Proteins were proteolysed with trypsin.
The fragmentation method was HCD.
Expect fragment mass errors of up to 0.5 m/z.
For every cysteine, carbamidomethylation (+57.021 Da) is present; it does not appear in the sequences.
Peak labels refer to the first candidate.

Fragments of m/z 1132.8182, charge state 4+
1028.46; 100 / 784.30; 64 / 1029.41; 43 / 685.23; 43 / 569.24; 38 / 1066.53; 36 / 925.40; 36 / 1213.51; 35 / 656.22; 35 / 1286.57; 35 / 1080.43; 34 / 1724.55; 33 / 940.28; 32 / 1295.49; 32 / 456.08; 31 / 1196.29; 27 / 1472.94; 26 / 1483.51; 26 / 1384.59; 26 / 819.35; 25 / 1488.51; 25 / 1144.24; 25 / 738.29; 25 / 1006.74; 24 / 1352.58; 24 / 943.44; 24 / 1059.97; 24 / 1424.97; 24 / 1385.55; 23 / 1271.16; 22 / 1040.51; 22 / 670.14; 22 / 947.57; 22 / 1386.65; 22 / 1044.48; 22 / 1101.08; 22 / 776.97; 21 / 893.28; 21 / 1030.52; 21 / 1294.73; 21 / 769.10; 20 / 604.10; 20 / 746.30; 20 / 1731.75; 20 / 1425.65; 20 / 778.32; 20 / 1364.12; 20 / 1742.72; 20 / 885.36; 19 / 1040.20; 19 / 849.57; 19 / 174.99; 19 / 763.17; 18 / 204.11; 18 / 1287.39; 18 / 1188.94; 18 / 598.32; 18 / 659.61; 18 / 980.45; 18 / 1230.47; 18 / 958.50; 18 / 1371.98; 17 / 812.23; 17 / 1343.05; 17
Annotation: 174.99: y_1; 656.22: b_12 2+; 685.23: b_6; 776.97: b_14 2+; 784.30: b_7; 1028.46: y_8; 1029.41: y_8 isotope; 1066.53: b_10; 1188.94: y_19 2+; 1294.73: y_21 2+; 1384.59: y_11; 1385.55: y_11 isotope; 1424.97: y_23 2+; 1488.51: y_24 2+; 1731.75: y_28 2+
Candidate sequences:
#1 LHTDAFVPGQPFELQFLVLEN[-17.0265]EYQVFVNNKPICQFAHR, 0.20
#2 LHTDAFVPGQPFELQFLVLENEYQ[-17.0265]VFVNNKPICQFAHR, 0.15
Measured neutral mass: 4527.244 Da